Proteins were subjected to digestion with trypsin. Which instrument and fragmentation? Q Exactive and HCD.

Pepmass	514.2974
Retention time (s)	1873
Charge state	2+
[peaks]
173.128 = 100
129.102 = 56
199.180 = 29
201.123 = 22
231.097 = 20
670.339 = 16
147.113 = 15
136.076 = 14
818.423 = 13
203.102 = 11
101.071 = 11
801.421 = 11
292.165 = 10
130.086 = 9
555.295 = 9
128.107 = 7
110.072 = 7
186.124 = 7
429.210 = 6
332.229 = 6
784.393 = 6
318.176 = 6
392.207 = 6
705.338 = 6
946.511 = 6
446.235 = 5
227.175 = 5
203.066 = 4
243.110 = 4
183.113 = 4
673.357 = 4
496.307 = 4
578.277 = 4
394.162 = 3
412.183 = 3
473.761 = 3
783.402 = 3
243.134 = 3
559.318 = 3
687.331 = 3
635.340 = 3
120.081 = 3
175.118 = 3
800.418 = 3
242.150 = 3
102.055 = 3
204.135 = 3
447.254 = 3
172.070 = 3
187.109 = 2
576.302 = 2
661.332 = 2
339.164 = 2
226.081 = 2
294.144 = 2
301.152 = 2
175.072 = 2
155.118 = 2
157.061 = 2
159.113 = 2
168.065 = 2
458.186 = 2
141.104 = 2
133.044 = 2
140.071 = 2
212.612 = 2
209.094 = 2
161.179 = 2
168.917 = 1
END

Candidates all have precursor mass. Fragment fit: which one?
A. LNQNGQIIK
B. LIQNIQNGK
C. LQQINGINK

LIQNIQNGK, candidate B. b and y ions matched: 1 for A, 8 for B and 2 for C.

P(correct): 0.99
Assignments: 101.071 = Imm-Q; 129.102 = y(1)-H2O; 130.086 = y(1)-NH3; 147.113 = y(1); 186.124 = y(2)-H2O; 187.109 = y(2)-NH3; 199.180 = a(2); 204.135 = y(2); 227.175 = b(2); 301.152 = y(3)-NH3; 318.176 = y(3); 429.210 = y(4)-NH3; 446.235 = y(4); 559.318 = y(5); 673.357 = y(6); 784.393 = y(7)-NH3; 801.421 = y(7)